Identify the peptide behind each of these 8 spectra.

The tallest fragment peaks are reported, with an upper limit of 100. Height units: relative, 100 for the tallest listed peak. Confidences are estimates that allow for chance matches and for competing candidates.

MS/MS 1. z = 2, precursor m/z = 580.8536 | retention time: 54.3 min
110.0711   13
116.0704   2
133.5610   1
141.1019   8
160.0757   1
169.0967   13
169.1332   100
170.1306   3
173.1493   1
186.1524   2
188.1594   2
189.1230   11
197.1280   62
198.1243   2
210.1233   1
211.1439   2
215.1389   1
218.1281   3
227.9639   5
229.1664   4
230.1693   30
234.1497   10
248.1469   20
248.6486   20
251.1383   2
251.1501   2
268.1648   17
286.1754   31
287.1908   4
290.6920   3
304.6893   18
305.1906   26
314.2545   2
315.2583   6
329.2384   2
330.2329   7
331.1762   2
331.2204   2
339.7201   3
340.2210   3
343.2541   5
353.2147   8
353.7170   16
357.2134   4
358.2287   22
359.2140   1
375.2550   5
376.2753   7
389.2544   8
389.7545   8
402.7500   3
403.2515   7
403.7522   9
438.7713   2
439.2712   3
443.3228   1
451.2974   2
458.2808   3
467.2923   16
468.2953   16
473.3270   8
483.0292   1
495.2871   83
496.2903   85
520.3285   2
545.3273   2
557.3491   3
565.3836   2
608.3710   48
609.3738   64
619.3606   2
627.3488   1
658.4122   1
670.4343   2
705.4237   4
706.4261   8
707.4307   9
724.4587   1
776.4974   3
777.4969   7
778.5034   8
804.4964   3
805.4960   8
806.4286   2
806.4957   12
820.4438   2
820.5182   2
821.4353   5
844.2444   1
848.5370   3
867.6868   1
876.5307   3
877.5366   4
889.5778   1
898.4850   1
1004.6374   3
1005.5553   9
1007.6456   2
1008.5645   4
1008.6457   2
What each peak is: 189.12 (y2); 286.18 (y3); 357.21 (y4); 287.19 (b1); 358.23 (b2); 495.29 (b3); 608.37 (b4); 705.42 (b5); 353.21 (b5^2+); 804.50 (b6); 402.75 (b6^2+); 268.16 (y3-H2O); 340.22 (b2-H2O); 330.23 (a2); 467.29 (a3); 776.50 (a6); 110.07 (imm. H); 230.17 (cleaved tag)
Putative IDs:
1. (+229.16)-GAHLPVAPVA - 0.99

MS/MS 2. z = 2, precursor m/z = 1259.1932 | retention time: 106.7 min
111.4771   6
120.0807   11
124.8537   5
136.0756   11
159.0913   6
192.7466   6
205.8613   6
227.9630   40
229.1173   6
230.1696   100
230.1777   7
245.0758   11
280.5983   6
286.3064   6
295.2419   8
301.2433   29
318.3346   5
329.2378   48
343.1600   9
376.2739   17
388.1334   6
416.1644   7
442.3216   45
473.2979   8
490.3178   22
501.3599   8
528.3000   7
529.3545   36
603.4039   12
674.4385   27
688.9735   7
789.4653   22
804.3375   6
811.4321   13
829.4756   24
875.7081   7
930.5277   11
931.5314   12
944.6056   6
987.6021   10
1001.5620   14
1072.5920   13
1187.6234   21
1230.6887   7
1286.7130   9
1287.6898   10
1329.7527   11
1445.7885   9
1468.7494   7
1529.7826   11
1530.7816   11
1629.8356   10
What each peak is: 376.27 (y1); 490.32 (y2); 603.40 (y3); 674.44 (y4); 789.47 (y5); 987.60 (y7); 1230.69 (y9); 1329.75 (y10); 329.24 (b1); 442.32 (b2); 529.35 (b3); 829.48 (b5); 930.53 (b6); 1001.56 (b7); 1072.59 (b8); 1187.62 (b9); 1529.78 (b12); 301.24 (a1); 501.36 (a3); 343.16 (internal DVQ); 159.09 (imm. W); 230.17 (cleaved tag); 931.53 (b6 13C); 1530.78 (b12 13C)
Putative IDs:
1. (+229.16)-VLSWNTAADVQDVVDALNK(+229.16) selected as M+1 - 0.99

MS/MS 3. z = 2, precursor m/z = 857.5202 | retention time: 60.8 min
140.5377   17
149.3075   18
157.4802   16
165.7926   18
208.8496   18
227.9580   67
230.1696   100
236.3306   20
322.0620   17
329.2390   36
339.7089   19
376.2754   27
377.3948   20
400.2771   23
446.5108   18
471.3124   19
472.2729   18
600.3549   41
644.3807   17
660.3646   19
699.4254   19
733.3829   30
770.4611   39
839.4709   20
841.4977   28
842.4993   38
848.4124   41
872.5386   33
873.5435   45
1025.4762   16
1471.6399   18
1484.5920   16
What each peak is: 376.28 (y1); 872.54 (y6); 329.24 (b1); 400.28 (b2); 471.31 (b3); 600.35 (b4); 699.43 (b5); 770.46 (b6); 841.50 (b7); 230.17 (cleaved tag); 842.50 (b7 13C); 873.54 (y6 13C)
Putative IDs:
1. (+229.16)-VAAEVAAPLSQAK(+229.16) selected as M+1 - 0.99

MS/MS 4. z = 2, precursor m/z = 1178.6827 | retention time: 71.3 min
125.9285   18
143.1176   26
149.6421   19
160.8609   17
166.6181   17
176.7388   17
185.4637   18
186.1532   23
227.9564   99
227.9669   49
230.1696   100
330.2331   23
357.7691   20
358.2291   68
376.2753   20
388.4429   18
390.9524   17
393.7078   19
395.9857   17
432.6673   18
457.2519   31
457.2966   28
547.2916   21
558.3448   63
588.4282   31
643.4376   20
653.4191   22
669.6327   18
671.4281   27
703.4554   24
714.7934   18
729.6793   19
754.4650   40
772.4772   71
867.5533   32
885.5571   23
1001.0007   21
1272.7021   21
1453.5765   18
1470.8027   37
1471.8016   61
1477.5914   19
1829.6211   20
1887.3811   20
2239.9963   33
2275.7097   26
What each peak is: 376.28 (y1); 588.43 (y3); 703.46 (y4); 1272.70 (y9); 1470.80 (y11); 358.23 (b1); 457.30 (b2); 558.34 (b3); 671.43 (b4); 772.48 (b5); 885.56 (b6); 653.42 (b4-H2O); 754.47 (b5-H2O); 867.55 (b6-H2O); 330.23 (a1); 643.44 (a4); 230.17 (cleaved tag); 1471.80 (y11 13C)
Putative IDs:
1. (+229.16)-QVTITIPTPQENTDIVK(+229.16) selected as M+1 - 0.99

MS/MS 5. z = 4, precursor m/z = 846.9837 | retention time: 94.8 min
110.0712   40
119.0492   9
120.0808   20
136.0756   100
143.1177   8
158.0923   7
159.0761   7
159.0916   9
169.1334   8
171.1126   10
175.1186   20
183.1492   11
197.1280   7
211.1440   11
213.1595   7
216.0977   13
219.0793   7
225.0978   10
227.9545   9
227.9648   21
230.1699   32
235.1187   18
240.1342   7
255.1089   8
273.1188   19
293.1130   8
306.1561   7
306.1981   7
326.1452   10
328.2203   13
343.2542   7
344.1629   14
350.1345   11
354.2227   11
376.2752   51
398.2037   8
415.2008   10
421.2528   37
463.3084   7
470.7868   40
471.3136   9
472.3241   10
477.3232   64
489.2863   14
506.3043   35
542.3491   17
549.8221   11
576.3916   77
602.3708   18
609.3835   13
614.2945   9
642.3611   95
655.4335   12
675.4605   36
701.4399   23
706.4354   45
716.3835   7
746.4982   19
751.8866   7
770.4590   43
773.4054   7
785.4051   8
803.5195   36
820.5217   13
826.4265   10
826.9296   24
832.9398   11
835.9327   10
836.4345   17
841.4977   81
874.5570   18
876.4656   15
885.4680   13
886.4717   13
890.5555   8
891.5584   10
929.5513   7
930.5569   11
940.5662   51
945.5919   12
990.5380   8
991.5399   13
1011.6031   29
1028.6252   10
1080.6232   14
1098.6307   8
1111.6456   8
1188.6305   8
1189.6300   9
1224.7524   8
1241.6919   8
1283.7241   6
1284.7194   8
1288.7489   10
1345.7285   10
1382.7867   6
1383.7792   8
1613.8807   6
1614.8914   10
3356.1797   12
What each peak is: 376.28 (y1); 477.32 (y2); 576.39 (y3); 675.46 (y4); 746.50 (y5); 803.52 (y6); 874.56 (y7); 945.59 (y8); 1288.75 (y11); 343.25 (b1); 471.31 (b2); 542.35 (b3); 655.43 (b4); 770.46 (b5); 841.50 (b6); 940.57 (b7); 1011.60 (b8); 1098.63 (b9); 1283.72 (b11); 1382.79 (b12); 1028.63 (y9-CH4SO); 1224.75 (y11-CH4SO); 1613.88 (y14-H2O); 1080.62 (b9-H2O); 255.11 (internal ASN-H2O); 273.12 (internal ASN); 344.16 (internal PVM(+15.99)); 415.20 (internal PVM(+15.99)A); 230.17 (cleaved tag); 1284.72 (b11 13C); 1383.78 (b12 13C); 1614.89 (y14-H2O 13C)
Putative IDs:
1. (+229.16)-IQALDAVASNAVLGLSQNTPVM(+15.99)AAGAVVTK(+229.16) selected as M+1 - 0.90
2. (+229.16)-IQALDAVASNAVLGLSQNTP(+15.99)VMAAGAVVTK(+229.16) selected as M+1 - 0.10
Localization is not certain.

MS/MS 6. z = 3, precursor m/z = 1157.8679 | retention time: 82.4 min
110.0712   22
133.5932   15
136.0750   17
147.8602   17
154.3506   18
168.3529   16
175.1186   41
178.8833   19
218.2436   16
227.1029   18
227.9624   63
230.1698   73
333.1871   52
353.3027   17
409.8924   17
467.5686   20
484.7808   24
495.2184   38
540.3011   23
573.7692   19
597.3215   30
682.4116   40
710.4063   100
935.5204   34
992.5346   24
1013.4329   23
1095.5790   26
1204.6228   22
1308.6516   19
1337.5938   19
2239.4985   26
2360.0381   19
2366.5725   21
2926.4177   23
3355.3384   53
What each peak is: 175.12 (y1); 333.19 (y3); 1013.43 (y8); 540.30 (b2); 597.32 (b3); 710.41 (b4); 935.52 (b7); 992.53 (b8); 1204.62 (b10); 682.41 (a4); 495.22 (internal PGAGPD); 136.08 (imm. Y); 230.17 (cleaved tag)
Putative IDs:
1. (+229.16)-YFGLPGAGPDAPPAEGNPENFEYLC(+57.02)EDGTR selected as M+2 - 0.85

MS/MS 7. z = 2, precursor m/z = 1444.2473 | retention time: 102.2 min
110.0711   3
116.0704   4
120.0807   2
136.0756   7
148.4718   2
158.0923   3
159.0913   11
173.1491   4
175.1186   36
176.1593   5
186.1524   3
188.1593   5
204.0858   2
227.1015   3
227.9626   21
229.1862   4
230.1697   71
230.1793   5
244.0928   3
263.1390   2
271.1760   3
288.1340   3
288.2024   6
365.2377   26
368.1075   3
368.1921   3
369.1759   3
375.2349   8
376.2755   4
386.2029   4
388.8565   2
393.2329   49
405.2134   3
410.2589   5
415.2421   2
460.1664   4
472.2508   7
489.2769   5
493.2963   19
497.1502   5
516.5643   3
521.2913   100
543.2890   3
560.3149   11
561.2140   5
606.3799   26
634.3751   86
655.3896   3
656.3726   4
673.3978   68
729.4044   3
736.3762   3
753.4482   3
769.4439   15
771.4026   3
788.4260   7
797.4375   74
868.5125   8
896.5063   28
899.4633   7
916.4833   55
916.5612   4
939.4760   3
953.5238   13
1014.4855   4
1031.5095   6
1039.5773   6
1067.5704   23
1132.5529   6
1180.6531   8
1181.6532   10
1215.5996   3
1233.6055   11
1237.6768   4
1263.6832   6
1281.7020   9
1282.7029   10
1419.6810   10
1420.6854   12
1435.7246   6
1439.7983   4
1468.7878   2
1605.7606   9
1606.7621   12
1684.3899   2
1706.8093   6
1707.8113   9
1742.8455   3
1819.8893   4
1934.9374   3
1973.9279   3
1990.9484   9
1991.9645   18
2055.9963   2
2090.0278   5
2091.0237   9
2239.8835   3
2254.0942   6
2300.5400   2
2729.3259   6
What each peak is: 175.12 (y1); 288.20 (y2); 375.23 (y3); 489.28 (y4); 560.31 (y5); 673.40 (y6); 788.43 (y7); 916.48 (y8); 1031.51 (y9); 1132.55 (y10); 1233.61 (y11); 1419.68 (y12); 1605.76 (y13); 1706.81 (y14); 1819.89 (y15); 1990.95 (y17); 2090.03 (y18); 393.23 (b1); 521.29 (b2); 634.38 (b3); 797.44 (b4); 896.51 (b5); 953.52 (b6); 1067.57 (b7); 1180.65 (b8); 1281.70 (b9); 158.09 (y1-NH3); 271.18 (y2-NH3); 472.25 (y4-NH3); 543.29 (y5-NH3); 655.39 (y6-H2O); 656.37 (y6-NH3); 771.40 (y7-NH3); 899.46 (y8-NH3); 1014.49 (y9-NH3); 1215.60 (y11-H2O); 1973.93 (y17-NH3); 1263.68 (b9-H2O); 365.24 (a1); 493.30 (a2); 606.38 (a3); 769.44 (a4); 868.51 (a5); 1039.58 (a7); 244.09 (internal DQ); 263.14 (internal YV); 288.13 (internal TW); 386.20 (internal GNLT); 405.21 (internal QLY); 460.17 (internal TDQD); 136.08 (imm. Y); 159.09 (imm. W); 230.17 (cleaved tag); 1181.65 (b8 13C); 1282.70 (b9 13C); 1420.69 (y12 13C); 1606.76 (y13 13C); 1707.81 (y14 13C); 1991.96 (y17 13C); 2091.02 (y18 13C)
Putative IDs:
1. (+229.16)-YQLYVGNLTWWTTDQDIANSLR selected as M+1 - 0.90

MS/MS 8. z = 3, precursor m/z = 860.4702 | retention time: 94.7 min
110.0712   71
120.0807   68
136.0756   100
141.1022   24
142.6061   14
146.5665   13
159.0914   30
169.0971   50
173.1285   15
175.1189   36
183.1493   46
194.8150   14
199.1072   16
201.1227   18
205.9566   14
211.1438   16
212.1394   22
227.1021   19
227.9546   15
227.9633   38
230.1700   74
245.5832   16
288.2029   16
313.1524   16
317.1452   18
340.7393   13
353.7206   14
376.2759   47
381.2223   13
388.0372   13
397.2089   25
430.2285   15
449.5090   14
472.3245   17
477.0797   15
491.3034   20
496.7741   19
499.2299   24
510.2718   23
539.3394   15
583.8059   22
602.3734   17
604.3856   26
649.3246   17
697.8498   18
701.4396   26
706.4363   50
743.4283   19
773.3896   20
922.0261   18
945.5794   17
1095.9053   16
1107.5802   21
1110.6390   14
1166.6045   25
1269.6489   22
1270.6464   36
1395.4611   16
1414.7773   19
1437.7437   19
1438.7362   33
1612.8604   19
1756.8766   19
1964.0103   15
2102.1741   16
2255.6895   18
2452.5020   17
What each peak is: 376.28 (y1); 491.30 (y2); 604.39 (y3); 945.58 (y6); 743.43 (b4); 510.27 (b6^2+); 1166.60 (b7); 583.81 (b7^2+); 649.32 (b8^2+); 697.85 (b9^2+); 773.39 (b11-NH3^2+); 120.08 (imm. F); 230.17 (cleaved tag)
Putative IDs:
1. (+229.16)-LREDFEFMPAPALDLLDK(+229.16) selected as M+1 - 0.99

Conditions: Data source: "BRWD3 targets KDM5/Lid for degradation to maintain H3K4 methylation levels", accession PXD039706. The sample material stems from Drosophila melanogaster. Recorded for this sample: material: embryos; time: 18-24 h after egg laying; extract: anti-HA immunoprecipitation; mixed conditions: BRWD3-HA IP and Oregon-R control IP, 3 replicates each. The sample was digested using trypsin. Run on Orbitrap Fusion, fragmented with HCD.